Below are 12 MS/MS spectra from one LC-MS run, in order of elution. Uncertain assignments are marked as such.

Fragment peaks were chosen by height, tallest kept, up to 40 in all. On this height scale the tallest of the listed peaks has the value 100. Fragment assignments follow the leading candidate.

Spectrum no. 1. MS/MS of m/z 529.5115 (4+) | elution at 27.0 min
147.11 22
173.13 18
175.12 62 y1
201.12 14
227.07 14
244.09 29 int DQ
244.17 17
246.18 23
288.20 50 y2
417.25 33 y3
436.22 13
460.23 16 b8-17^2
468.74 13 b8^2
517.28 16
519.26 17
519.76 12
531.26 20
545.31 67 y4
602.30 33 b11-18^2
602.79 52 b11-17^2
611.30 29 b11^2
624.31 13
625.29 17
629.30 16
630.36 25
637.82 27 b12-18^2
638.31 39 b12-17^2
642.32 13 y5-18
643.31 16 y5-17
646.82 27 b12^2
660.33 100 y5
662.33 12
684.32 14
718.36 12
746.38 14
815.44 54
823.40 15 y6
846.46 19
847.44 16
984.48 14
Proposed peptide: QKQASH[Carbamidomethyl]AQLGDAYDQEIR 15%; else [Carbamidomethyl]-QKQASHAQLGDAYDQEIR 10%; else QK[Carbamidomethyl]QASHAQLGDAYDQEIR 10%; else none of these 65%

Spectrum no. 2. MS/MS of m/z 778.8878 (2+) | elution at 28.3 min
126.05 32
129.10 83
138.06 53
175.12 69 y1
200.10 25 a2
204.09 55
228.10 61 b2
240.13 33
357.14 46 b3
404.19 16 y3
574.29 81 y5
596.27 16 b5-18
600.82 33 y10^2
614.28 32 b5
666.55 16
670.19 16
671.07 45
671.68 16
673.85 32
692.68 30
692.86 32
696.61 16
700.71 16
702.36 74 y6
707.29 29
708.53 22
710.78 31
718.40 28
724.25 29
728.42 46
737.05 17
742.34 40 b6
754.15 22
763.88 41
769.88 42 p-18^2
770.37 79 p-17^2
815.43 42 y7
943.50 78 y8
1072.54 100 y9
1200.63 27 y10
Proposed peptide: [Delta:H(2)C(2)]-SNEKEQLQGLNDR 85%; else none of these 15%
Intensity explained: 54% | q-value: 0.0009

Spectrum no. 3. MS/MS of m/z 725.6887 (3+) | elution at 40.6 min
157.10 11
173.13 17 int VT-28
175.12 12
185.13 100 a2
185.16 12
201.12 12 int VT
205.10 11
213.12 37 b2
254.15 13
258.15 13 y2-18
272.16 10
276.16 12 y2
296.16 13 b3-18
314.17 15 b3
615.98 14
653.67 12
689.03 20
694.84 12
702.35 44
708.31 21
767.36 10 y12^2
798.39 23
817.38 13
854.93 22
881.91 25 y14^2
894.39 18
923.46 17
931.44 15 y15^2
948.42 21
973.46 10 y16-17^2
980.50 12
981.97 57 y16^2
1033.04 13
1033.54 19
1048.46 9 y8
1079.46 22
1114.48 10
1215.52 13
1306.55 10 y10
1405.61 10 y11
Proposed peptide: [Delta:H(2)C(2)]-SVTVTQKVEEHEETFEEK 30%; else none of these 70%

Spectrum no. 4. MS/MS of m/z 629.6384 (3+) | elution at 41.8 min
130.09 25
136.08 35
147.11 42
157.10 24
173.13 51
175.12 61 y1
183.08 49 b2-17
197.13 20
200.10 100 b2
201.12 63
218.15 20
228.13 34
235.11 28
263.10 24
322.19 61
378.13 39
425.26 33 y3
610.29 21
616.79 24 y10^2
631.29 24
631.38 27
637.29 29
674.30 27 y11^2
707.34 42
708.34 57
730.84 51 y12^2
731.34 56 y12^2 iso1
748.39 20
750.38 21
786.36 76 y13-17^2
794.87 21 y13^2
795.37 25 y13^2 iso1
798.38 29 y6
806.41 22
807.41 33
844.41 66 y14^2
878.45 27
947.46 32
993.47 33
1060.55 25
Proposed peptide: AQVQLDSD[Dehydrated]HLEEDIHR 30%; else AQVQLDS[Dehydrated]DHLEEDIHR 5%; else none of these 65%

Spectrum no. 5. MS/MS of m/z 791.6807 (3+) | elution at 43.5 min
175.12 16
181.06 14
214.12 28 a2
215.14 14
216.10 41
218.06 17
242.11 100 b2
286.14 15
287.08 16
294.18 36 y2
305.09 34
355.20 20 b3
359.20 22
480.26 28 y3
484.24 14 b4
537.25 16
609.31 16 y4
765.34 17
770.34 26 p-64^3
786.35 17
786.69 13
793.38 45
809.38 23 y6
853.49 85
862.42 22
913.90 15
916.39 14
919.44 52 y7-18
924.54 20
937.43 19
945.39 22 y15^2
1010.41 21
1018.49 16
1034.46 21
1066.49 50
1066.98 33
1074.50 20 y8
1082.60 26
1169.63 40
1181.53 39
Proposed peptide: [Delta:H(2)C(2)]-SQLESHSDQNM[Oxidation]HQAEEWFK 85%; else none of these 15%
Intensity explained: 35% | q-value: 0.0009 | From protein: Neurofilament medium polypeptide (NEFM, P07197)

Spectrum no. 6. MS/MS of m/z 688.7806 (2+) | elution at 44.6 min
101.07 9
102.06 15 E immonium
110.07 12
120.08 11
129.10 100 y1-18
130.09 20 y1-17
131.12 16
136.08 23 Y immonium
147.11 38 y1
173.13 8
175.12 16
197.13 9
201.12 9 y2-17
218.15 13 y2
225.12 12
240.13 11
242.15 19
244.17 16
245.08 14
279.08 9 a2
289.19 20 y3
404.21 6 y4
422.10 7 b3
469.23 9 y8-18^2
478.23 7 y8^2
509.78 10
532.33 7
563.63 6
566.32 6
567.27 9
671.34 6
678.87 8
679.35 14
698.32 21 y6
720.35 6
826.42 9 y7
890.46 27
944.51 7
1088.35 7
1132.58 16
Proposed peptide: C[Pyro-carbamidomethyl]YDEKMYDAAK 70%; else none of these 30%

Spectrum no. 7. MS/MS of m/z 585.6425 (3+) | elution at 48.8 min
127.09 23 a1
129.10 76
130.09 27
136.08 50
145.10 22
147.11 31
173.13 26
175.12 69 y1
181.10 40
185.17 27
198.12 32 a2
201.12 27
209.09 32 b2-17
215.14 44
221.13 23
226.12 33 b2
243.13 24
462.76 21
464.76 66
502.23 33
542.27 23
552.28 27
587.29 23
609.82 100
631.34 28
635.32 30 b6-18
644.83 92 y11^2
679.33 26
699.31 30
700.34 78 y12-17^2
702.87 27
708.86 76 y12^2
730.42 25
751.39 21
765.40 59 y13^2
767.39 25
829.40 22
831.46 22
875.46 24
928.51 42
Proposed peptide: [Delta:H(2)C(2)]-QALQGEREGLEETLR 35%; else none of these 65%

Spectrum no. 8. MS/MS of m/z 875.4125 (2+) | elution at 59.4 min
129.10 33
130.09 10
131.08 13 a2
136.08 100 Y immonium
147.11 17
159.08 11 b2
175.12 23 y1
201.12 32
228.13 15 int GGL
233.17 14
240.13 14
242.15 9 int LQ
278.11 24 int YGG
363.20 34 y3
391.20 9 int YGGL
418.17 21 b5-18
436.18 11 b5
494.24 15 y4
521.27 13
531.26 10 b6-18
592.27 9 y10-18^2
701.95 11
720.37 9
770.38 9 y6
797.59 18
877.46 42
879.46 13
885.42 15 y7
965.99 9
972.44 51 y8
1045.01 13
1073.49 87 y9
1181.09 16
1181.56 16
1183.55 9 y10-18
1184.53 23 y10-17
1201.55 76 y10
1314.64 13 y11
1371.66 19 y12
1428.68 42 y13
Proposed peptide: SAYGGLQTSS[Formyl]YLMSTR 85%; else none of these 15%
Elemental formula: C74H116N20O27S | Intensity explained: 70% | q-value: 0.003 | From protein: Neurofilament light polypeptide (NEFL, P07196)

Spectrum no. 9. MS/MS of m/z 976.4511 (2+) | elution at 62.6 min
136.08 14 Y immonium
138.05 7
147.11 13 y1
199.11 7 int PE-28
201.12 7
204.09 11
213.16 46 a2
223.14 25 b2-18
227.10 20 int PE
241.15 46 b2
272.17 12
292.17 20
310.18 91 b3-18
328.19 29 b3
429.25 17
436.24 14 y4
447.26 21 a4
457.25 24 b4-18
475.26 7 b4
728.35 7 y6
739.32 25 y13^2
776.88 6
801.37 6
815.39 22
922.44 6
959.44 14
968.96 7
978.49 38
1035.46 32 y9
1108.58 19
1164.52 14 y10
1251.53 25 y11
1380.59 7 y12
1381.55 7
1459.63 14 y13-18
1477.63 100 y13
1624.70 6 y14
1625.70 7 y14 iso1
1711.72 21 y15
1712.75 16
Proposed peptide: [Delta:H(2)C(2)]-ITSFPESEGYSYETSTK 85%; else none of these 15%
Intensity explained: 74% | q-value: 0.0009 | From protein: Microtubule-associated protein 1B (MAP1B, P46821)

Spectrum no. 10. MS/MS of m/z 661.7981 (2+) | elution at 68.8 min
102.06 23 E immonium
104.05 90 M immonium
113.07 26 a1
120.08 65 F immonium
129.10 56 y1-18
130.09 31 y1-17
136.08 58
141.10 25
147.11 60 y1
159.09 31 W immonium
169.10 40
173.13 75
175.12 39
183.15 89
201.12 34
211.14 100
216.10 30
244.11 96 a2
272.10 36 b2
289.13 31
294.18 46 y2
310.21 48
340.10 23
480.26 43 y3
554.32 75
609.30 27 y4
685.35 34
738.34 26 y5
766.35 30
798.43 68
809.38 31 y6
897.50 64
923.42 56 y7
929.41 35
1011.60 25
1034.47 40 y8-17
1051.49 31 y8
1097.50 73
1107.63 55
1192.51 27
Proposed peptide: [Delta:H(2)C(2)]-NMQNAEEWFK 85%; else none of these 15%
Intensity explained: 43% | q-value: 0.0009

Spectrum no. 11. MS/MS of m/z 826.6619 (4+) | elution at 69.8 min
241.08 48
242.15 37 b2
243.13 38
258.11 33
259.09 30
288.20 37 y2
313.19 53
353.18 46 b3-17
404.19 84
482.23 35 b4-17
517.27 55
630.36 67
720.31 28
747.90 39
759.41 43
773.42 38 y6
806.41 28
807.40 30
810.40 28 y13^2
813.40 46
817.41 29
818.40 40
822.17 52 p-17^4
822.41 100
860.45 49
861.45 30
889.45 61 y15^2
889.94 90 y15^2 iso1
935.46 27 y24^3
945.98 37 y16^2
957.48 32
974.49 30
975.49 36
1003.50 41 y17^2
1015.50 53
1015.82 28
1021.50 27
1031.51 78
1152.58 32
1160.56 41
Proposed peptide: QLQELEDKQNADISAM[Oxidation]QDTINKLENELR picked at isotope +1 55%; else QLQELEDKQN[Deamidated]ADISAM[Oxidation]QDTINKLENELR 15%; else Q[Deamidated]LQELEDKQNADISAM[Oxidation]QDTINKLENELR 10%; else QLQELEDKQ[Deamidated]NADISAM[Oxidation]QDTINKLENELR 5%; else none of these 15%

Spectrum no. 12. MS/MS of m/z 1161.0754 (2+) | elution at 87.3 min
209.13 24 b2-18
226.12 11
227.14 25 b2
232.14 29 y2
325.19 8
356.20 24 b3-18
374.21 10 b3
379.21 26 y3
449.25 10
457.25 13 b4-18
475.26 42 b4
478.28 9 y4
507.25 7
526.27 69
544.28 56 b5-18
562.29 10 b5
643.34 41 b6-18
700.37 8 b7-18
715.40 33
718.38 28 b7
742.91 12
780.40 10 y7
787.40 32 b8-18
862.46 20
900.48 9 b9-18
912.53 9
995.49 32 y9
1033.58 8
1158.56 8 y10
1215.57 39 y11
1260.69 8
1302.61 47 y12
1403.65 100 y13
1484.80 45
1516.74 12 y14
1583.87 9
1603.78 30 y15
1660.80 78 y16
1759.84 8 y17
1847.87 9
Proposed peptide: [Delta:H(2)C(2)]-LSFTSVGSITSGYSQSSQVFGR 90%
Intensity explained: 74% | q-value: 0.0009

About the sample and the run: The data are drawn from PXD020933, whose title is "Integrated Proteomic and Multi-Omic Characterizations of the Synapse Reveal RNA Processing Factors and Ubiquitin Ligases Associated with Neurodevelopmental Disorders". The study covers Homo sapiens and Mus musculus. PSD fractionation (sucrose/Triton/deoxycholate) or antibody immunoprecipitation from cortex lysate; SDS-PAGE, gel slices trypsin-digested, peptides extracted, stage-tip desalting; nanoLC (EASY-nLC1200) on Q Exactive Plus Orbitrap. Conditions of this sample: strain: hiPSC-derived induced neurons; material: induced neurons; time: 3 weeks; extract: postsynaptic density fraction. For digestion, trypsin was used. Fragmented by HCD.